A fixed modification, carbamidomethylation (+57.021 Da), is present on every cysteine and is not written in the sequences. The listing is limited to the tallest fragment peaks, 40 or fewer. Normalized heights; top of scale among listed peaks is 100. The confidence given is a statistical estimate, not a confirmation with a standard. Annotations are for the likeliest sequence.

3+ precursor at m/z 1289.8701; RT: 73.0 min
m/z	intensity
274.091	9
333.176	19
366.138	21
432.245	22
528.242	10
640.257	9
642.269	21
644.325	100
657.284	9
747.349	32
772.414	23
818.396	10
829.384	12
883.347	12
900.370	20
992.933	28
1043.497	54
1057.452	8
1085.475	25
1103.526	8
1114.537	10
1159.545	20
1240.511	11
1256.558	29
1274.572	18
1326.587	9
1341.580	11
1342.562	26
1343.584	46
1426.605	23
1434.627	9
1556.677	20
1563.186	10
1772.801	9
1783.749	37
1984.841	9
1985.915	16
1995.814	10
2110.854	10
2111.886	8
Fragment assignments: nothing assigned
Possible peptides: no peptide assigned
Observed mass: 3866.588 Da

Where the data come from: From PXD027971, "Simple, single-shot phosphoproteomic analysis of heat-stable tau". The study's record names Macaca mulatta and Rattus norvegicus. The digest was prepared with trypsin. Run on Q Exactive.